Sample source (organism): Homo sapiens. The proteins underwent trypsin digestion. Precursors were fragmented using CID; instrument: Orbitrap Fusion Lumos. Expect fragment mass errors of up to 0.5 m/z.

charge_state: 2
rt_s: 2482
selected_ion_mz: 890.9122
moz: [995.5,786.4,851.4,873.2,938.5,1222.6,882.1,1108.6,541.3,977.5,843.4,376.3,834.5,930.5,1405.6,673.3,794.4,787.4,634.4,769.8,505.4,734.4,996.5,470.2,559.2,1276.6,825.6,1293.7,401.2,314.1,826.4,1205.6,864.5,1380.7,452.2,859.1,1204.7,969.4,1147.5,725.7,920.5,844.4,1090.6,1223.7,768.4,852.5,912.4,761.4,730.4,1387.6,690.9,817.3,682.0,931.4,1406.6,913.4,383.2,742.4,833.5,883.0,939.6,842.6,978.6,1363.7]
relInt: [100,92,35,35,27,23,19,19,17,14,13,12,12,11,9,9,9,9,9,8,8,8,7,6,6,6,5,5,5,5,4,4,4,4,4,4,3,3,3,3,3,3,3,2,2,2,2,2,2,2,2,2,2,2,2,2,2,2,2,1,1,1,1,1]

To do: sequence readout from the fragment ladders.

The precursor appears at m/z 890.9122 with charge 2+; its neutral mass is 1779.810 Da.

y series read C-terminus first; origin at water plus a proton (19.018):
y1 376.3: +357.3 = K(+229.16)
y2 505.4: +129.1 = E
y3 634.4: +129.0 = E
y4 794.4: +160.0 = C(+57.02)
y5 851.4: +57.0 = G
y6 938.5: +87.1 = S
y7 995.5: +57.0 = G
y8 1108.6: +113.1 = L/I
y9 1222.6: +114.0 = N
y10 1293.7: +71.1 = A
y11 1380.7: +87.0 = S
Remainder from the last y ion to MH+: 400.1 = a stretch that the mass alone does not identify

For the b series, read from the N-terminus and start from a proton (1.007):
b? 314.1: +313.1 = a stretch that the mass alone does not identify
b? 401.2: +87.1 = S
b? 559.2: +158.0 = possibly A + S, or G + T (order not shown)
b? 673.3: +114.1 = N
b? 786.4: +113.1 = L/I
b? 843.4: +57.0 = G
b? 930.5: +87.1 = S
b? 1147.5: +217.0 = possibly C(+57.02) + G (order not shown)
b? 1276.6: +129.1 = E
b? 1405.6: +129.0 = E
Last b ion to MH+ minus water: 357.2 = K(+229.16)

What the steps support is [313.1]SSANLGSGC(+57.02)EEK(+229.16); they leave the rest open. L stands for leucine or isoleucine, which have the same mass.

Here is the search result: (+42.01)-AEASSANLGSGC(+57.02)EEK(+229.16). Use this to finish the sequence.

(+42.01)-AEA weighs 313.127, for the gap of 313.1.
Total: 1779.815 Da calculated, 1779.810 Da from the precursor.

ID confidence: 99%
Peak annotations:
m/z 314.1: b3
m/z 376.3: y1
m/z 383.2: b4-H2O
m/z 401.2: b4
m/z 470.2: b5-H2O
m/z 505.4: y2
m/z 541.3: b6-H2O
m/z 559.2: b6
m/z 634.4: y3
m/z 673.3: b7
m/z 734.4: y12^2
m/z 768.4: b8-H2O
m/z 769.8: y13^2
m/z 786.4: b8
m/z 787.4: b8 M+1
m/z 794.4: y4
m/z 834.5: y5-NH3 or y14^2
m/z 843.4: b9
m/z 844.4: b9 M+1
m/z 851.4: y5
m/z 852.5: y5 M+1
m/z 882.1: p-H2O^2
m/z 912.4: b10-H2O
m/z 920.5: y6-H2O
m/z 930.5: b10
m/z 931.4: b10 M+1
m/z 938.5: y6
m/z 939.6: y6 M+1
m/z 969.4: b11-H2O
m/z 977.5: y7-H2O
m/z 995.5: y7
m/z 996.5: y7 M+1
m/z 1090.6: y8-H2O
m/z 1108.6: y8
m/z 1147.5: b12
m/z 1204.7: y9-H2O
m/z 1205.6: y9-NH3
m/z 1222.6: y9
m/z 1223.7: y9 M+1
m/z 1276.6: b13
m/z 1293.7: y10
m/z 1380.7: y11
m/z 1387.6: b14-H2O
m/z 1405.6: b14
m/z 1406.6: b14 M+1